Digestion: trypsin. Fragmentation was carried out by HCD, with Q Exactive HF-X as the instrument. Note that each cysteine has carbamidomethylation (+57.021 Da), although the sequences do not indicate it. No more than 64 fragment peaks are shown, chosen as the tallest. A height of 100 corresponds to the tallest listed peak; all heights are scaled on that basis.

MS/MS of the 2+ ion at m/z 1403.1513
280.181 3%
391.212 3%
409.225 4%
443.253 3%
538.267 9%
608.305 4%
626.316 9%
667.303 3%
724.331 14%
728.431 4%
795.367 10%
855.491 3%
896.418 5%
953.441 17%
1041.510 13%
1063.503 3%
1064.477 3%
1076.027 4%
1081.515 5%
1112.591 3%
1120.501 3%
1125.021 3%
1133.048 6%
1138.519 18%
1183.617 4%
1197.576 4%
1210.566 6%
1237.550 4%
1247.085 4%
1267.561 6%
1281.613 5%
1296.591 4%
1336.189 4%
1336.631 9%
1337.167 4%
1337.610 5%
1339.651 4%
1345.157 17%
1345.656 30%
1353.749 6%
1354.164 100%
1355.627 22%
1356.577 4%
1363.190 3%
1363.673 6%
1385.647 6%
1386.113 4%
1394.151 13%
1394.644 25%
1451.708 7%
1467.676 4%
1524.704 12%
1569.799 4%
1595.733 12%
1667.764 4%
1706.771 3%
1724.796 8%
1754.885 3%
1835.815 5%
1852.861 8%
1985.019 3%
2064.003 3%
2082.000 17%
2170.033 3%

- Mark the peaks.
  280.181  y2
409.225  y3
538.267  y4
667.303  y5
724.331  y6
795.367  y7
896.418  y8
953.441  y9
1138.519  y11
1267.561  y12
1467.676  y14
1524.704  y15
1595.733  y16
1041.510  y20++
1125.021  y21++
443.253  b4
1081.515  b9
1210.566  b10
1281.613  b11
1451.708  b13
1667.764  b15
1724.796  b16
1852.861  b17
391.212  y3-H2O
1120.501  y11-H2O
2064.003  y20-H2O
1076.027  y21-H3PO4++
1133.048  y22-H3PO4++
1197.576  y23-H3PO4++
1237.550  y23-H2O++
1247.085  y24-H3PO4++
1337.610  y25-H2O++
626.316  b6-H3PO4
855.491  b8-H3PO4
1063.503  b9-H2O
1112.591  b10-H3PO4
1183.617  b11-H3PO4
1353.749  b13-H3PO4
1569.799  b15-H3PO4
1754.885  b17-H3PO4
1835.815  b17-NH3
2170.033  b22-H3PO4
1354.164  parent-H3PO4++
1394.151  parent-H2O++
1394.644  parent-NH3++

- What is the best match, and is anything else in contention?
  LTVENS[+79.9663]PK[+4.0251]QEAGISEGQGTAGEEEEK[+4.0251] (99%)

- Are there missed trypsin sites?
  Missed cleavages: none.